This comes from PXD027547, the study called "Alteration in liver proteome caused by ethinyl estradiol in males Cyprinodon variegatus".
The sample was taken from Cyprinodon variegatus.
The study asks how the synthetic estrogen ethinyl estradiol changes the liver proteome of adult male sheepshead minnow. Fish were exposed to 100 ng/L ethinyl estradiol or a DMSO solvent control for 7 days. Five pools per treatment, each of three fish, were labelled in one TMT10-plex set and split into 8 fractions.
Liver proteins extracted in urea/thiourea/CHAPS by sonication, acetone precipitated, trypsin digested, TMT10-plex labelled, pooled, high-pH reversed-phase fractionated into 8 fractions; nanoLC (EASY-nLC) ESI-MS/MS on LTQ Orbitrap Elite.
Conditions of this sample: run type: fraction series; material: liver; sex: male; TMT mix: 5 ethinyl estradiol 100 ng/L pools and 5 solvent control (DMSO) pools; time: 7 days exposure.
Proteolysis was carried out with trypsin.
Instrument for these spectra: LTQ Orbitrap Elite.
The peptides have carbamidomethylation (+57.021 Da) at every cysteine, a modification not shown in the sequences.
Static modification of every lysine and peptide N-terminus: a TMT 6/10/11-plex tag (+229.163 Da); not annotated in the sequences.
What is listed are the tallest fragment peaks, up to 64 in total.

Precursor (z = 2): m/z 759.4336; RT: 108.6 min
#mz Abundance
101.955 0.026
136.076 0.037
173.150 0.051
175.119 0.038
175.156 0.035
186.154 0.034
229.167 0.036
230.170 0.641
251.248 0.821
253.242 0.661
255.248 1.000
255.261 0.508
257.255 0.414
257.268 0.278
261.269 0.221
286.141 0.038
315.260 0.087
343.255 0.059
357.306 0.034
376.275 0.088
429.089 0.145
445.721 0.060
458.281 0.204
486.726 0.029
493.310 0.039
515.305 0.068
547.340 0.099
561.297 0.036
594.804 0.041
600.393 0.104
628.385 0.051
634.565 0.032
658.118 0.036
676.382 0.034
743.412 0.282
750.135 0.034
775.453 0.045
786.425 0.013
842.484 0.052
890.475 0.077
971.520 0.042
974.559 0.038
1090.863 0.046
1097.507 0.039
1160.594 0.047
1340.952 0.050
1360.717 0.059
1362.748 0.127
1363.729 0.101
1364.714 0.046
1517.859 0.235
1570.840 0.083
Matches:
1. LDGIDVEGNK: 99%
PTMs: only the fixed ones | Calculated mass: 1516.8503 Da | Bonds covered: 8 of 9 | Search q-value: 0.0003 | Species: Cyprinodon variegatus | Observed mass: 1516.853 Da
Peak assignments:
230.170  whole tag
315.260  a1
343.255  b1
376.275  y1
458.281  b2
515.305  b3
547.340  y3
600.393  a4
628.385  b4
676.382  y4
743.412  b5
775.453  y5
842.484  b6
890.475  y6
971.520  b7
1517.859  p